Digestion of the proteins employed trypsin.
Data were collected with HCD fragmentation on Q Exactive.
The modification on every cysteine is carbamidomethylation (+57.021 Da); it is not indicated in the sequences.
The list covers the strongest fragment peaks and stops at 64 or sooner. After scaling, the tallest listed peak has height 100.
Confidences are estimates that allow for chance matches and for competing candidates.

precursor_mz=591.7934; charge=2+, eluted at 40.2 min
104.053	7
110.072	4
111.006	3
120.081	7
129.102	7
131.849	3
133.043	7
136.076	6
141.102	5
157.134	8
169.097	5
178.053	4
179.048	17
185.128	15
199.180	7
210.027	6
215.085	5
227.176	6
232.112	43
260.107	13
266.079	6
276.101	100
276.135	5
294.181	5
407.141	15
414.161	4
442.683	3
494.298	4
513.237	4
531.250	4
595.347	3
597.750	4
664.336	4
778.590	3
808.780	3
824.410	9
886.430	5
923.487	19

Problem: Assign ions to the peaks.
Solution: 120.081 is imm F, 129.102 is y1-H2O, 133.043 is a1, 232.112 is a2, 260.107 is b2, 294.181 is y2, 494.298 is y4, 595.347 is y5, 824.410 is y7, 923.487 is y8

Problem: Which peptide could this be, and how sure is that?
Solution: CVVNDTTVFK
Chance of being right: 99%
Could also be: -